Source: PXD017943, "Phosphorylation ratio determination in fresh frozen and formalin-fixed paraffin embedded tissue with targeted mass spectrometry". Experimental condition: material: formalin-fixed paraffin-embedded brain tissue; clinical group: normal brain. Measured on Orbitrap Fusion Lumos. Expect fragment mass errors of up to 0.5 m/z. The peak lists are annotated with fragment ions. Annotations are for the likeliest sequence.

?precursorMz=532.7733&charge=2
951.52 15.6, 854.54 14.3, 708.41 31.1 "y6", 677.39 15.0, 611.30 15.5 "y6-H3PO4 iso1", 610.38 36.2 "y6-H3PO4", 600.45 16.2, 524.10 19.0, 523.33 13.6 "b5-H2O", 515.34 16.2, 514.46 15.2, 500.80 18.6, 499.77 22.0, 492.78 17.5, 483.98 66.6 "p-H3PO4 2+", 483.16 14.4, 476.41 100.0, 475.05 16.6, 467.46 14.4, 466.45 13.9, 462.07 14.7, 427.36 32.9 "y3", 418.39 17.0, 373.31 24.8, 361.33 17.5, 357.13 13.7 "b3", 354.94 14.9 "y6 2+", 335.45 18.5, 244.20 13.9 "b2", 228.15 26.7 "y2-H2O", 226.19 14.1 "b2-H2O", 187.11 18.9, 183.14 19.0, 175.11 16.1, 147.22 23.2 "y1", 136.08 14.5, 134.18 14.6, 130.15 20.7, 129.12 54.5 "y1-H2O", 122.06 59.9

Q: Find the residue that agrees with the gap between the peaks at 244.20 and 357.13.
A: The gap is 112.93, which matches leucine or isoleucine (L/I), residue mass 113.08.

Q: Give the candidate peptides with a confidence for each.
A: ENLLAPT(+79.97)VK
Confidence in the match: very high, 99%

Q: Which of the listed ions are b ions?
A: b2 and b3.

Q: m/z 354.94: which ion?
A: Assignment for m/z 354.94: y6 2+, i.e. the last 6 residues (LAPTVK), charge 2+.